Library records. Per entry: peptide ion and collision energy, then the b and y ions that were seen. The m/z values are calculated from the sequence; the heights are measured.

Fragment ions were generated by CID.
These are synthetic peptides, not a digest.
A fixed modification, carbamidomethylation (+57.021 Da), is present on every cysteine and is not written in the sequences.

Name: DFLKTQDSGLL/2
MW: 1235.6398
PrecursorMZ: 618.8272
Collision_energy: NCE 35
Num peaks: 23
245.186 3 y2
263.103 18 b2
302.207 2 y3
303.168 1 b5++
376.187 18 b3
389.239 7 y4
468.227 1 b8++
487.779 14 y9++
496.738 8 b9++
504.266 21 y5
504.282 21 b4
553.280 100 b10++
561.314 2 y10++
605.329 4 b5
632.325 2 y6
733.373 39 y7
733.388 39 b6
848.415 12 b7
861.468 30 y8
935.447 8 b8
974.552 23 y9
992.468 41 b9
1105.552 16 b10

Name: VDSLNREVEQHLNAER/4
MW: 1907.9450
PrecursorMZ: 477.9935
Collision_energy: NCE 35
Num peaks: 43
175.119 1 y1
188.103 1 y3++
215.103 6 b2
245.124 1 y4++
247.133 1 y6+++
289.819 1 y7+++
301.666 1 y5++
302.135 1 b3
304.162 1 y2
343.185 1 b6++
365.856 1 y9+++
370.196 1 y6++
375.199 1 y3
407.706 1 b7++
408.870 1 y10+++
415.219 1 b4
434.225 3 y7++
457.241 1 b8++
460.904 2 y11+++
489.242 3 y4
498.918 17 y12+++
512.258 1 b13+++
521.762 1 b9++
529.262 1 b5
536.613 6 y13+++
548.281 1 y9++
565.624 100 y14+++
578.952 1 b15+++
585.791 1 b10++
602.326 1 y5
603.966 55 y15+++
612.802 1 y10++
654.321 1 b11++
685.363 1 b6
690.853 1 y11++
739.385 1 y6
767.884 1 b13++
803.403 1 b14++
804.416 1 y13++
814.405 1 b7
867.443 1 y7
867.924 1 b15++
913.474 1 b8

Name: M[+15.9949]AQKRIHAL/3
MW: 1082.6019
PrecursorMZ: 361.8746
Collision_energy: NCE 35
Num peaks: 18
132.102 17 y1
203.139 17 y2
219.080 2 b2
227.145 1 y4++
238.120 1 b4++
305.195 1 y5++
316.171 16 b5++
340.198 4 y3
369.243 3 y6++
372.713 1 b6++
433.272 14 y7++
441.242 93 b7++
468.791 24 y8++
475.233 3 b4
476.761 100 b8++
609.383 1 y5
737.478 1 y6
744.419 1 b6

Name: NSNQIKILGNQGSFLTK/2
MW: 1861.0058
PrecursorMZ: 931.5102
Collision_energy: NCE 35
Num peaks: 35
316.125 1 b3
361.245 5 y3
444.184 18 b4
456.269 1 b8++
508.313 5 y4
557.268 21 b5
589.332 1 y11++
595.345 5 y5
634.341 4 b12++
652.366 16 y6
653.380 9 y12++
685.363 4 b6
751.392 6 b14++
773.951 11 y14++
780.425 22 y7
798.447 38 b7
807.934 5 b15++
830.973 22 y15++
858.457 10 b16++
874.489 24 y16++
894.468 53 y8
911.531 47 b8
951.489 88 y9
968.552 6 b9
1064.573 100 y10
1082.595 6 b10
1177.658 66 y11
1210.654 10 b11
1267.675 2 b12
1305.753 58 y12
1354.707 3 b13
1418.837 12 y13
1501.776 4 b14
1614.860 12 b15
1715.907 3 b16

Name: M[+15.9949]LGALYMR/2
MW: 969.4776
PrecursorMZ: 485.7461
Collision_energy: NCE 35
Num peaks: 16
175.119 6 y1
261.127 25 b2
291.657 1 y4++
306.159 9 y2
318.148 9 b3
327.176 1 y5++
389.185 14 b4
412.228 1 y7++
469.223 42 y3
502.269 8 b5
582.307 30 y4
653.344 16 y5
665.333 4 b6
710.365 100 y6
796.373 4 b7
823.449 6 y7

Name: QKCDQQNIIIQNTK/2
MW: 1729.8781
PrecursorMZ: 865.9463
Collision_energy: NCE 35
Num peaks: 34
248.160 1 y2
257.161 1 b2
362.203 22 y3
417.191 4 b3
472.282 15 y8++
490.262 45 y4
508.235 1 b8++
532.218 13 b4
536.311 1 y9++
600.341 1 y10++
603.346 74 y5
621.319 3 b10++
660.277 7 b5
685.348 3 b11++
716.430 100 y6
737.870 3 y12++
742.370 4 b12++
788.336 3 b6
792.894 17 b13++
801.917 34 y13++
829.514 27 y7
902.378 2 b7
943.557 34 y8
1015.463 17 b8
1071.616 21 y9
1128.547 24 b9
1199.674 62 y10
1241.631 31 b10
1314.701 18 y11
1369.689 7 b11
1474.732 36 y12
1483.732 5 b12
1584.780 1 b13
1602.827 1 y13

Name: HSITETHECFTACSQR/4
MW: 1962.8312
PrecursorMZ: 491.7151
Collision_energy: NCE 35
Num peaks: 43
175.119 2 y1
195.608 2 y3++
220.119 1 b4++
225.098 1 b2
275.624 20 y4++
303.178 4 y2
311.142 8 y5++
312.479 1 b8+++
335.164 1 b6++
338.182 1 b3
361.666 1 y6++
365.822 1 b9+++
390.210 25 y3
435.200 1 y7++
439.230 12 b4
448.528 45 b11+++
466.196 100 y11+++
468.215 4 b8++
472.207 18 b12+++
509.210 1 y12+++
515.216 1 y8++
542.893 1 y13+++
548.230 5 b9++
550.240 46 y4
554.561 1 b14+++
568.273 3 b5
579.737 1 y9++
580.587 1 y14+++
597.247 1 b15+++
609.598 1 y15+++
621.277 21 y5
621.764 21 b10++
669.320 1 b6
672.288 19 b11++
698.790 14 y11++
707.806 32 b12++
722.325 1 y6
763.312 1 y12++
787.822 2 b13++
813.835 1 y13++
831.338 1 b14++
870.377 1 y14++
935.422 1 b8

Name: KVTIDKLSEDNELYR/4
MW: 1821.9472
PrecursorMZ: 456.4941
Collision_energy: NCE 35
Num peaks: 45
165.113 1 b3++
169.595 1 y2++
175.119 13 y1
226.137 10 y3++
228.171 1 b2
229.146 1 b6+++
279.168 2 b5++
290.658 2 y4++
295.852 2 b8+++
329.218 5 b3
338.182 89 y2
343.216 5 b6++
347.680 4 y5++
377.208 3 b10+++
399.758 12 b7++
405.193 4 y6++
415.222 7 b11+++
422.882 2 y10+++
442.302 6 b4
443.274 25 b8++
451.266 33 y3
458.237 1 b12+++
461.225 1 y11+++
507.795 13 b9++
513.230 3 y8++
532.602 1 y13+++
550.286 3 b14+++
557.329 5 b5
565.309 35 b10++
569.772 4 y9++
580.309 11 y4
622.330 55 b11++
633.820 1 y10++
685.424 1 b6
686.851 100 b12++
691.333 1 y11++
694.352 1 y5
743.393 3 b13++
798.399 1 y13++
798.508 1 b7
809.379 1 y6
885.540 1 b8
1025.453 1 y8
1129.610 1 b10
1138.537 1 y9

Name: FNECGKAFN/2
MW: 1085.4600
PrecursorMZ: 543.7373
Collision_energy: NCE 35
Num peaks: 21
240.134 1 y4++
262.119 62 b2
280.129 12 y2
348.660 1 y6++
351.166 8 y3
368.658 2 b6++
391.161 36 b3
404.176 8 b7++
413.182 11 y7++
470.203 15 y8++
477.711 23 b8++
479.261 11 y4
536.283 51 y5
551.192 8 b4
608.213 5 b5
696.313 68 y6
736.308 24 b6
807.345 49 b7
825.356 100 y7
939.399 9 y8
954.414 63 b8

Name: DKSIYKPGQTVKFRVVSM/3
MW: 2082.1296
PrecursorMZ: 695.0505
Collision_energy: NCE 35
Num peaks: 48
237.090 1 y2
244.129 4 b2
296.168 1 y5++
304.158 1 b5++
331.161 2 b3
336.159 1 y3
368.205 1 b6++
433.749 1 y7++
435.227 1 y4
444.245 4 b4
445.243 1 b8++
483.284 2 y8++
509.272 1 b9++
533.807 1 y9++
591.328 3 y5
597.837 2 y10++
607.309 6 b5
609.330 2 b11++
626.348 2 y11++
673.377 5 b12++
674.874 20 y12++
735.404 3 b6
738.397 21 y6
738.921 21 y13++
746.912 1 b13++
820.453 47 y14++
824.962 2 b14++
832.456 1 b7
866.492 14 y7
874.496 1 b15++
876.995 36 y15++
889.478 1 b8
920.511 100 y16++
924.031 7 b16++
965.560 3 y8
967.547 4 b17++
984.559 1 y17++
1017.536 1 b9
1066.608 2 y9
1118.584 1 b10
1194.666 1 y10
1217.652 1 b11
1251.688 1 y11
1345.747 1 b12
1348.741 7 y12
1476.836 1 y13
1492.816 1 b13
1639.899 1 y14

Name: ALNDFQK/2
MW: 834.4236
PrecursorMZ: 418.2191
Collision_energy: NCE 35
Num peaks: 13
147.113 3 y1
185.128 23 b2
275.171 1 y2
299.171 3 b3
326.158 2 y5++
382.701 8 y6++
414.198 1 b4
422.240 1 y3
537.267 9 y4
561.267 1 b5
651.310 100 y5
689.325 5 b6
764.394 2 y6

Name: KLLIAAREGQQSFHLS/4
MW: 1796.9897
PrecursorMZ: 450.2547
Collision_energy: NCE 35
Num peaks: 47
178.139 1 b3++
219.134 2 y2
234.681 1 b4++
242.186 1 b2
252.134 1 y4++
256.181 1 b7+++
270.199 7 b5++
295.650 5 y5++
299.196 1 b8+++
305.718 2 b6++
318.203 3 b9+++
355.270 9 b3
356.193 5 y3
359.680 10 y6++
360.889 27 b10+++
383.769 8 b7++
403.575 44 b11+++
423.709 70 y7++
432.586 100 b12+++
448.290 1 b8++
452.220 1 y8++
468.354 16 b4
476.801 15 b9++
481.916 1 y13+++
503.261 37 y4
516.741 3 y9++
519.611 2 y14+++
527.295 3 b14+++
539.392 5 b5
540.830 64 b10++
557.306 6 y15+++
564.990 6 b15+++
590.293 43 y5
594.791 6 y10++
604.859 25 b11++
610.429 2 b6
630.310 10 y11++
648.375 9 b12++
665.829 3 y12++
718.352 8 y6
722.371 1 y13++
766.530 1 b7
790.439 1 b14++
846.410 1 y7
952.594 1 b9
1032.474 1 y9
1080.652 1 b10

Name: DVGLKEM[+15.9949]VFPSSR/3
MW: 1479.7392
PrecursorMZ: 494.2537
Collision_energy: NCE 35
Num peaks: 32
175.095 1 y3++
175.119 1 y1
215.103 8 b2
223.622 1 y4++
257.155 1 b5++
262.151 1 y2
272.124 1 b3
297.156 3 y5++
346.690 1 y6++
349.183 1 y3
385.208 1 b4
395.194 1 b7++
420.208 1 y7++
444.728 5 b8++
446.236 29 y4
513.303 1 b5
518.263 15 b9++
548.776 4 y9++
566.789 1 b10++
593.304 3 y5
605.318 2 y10++
610.305 1 b11++
633.829 100 y11++
642.346 1 b6
683.363 1 y12++
692.373 1 y6
789.381 1 b7
839.408 1 y7
888.450 6 b8
968.451 1 y8
1035.518 1 b9
1132.571 1 b10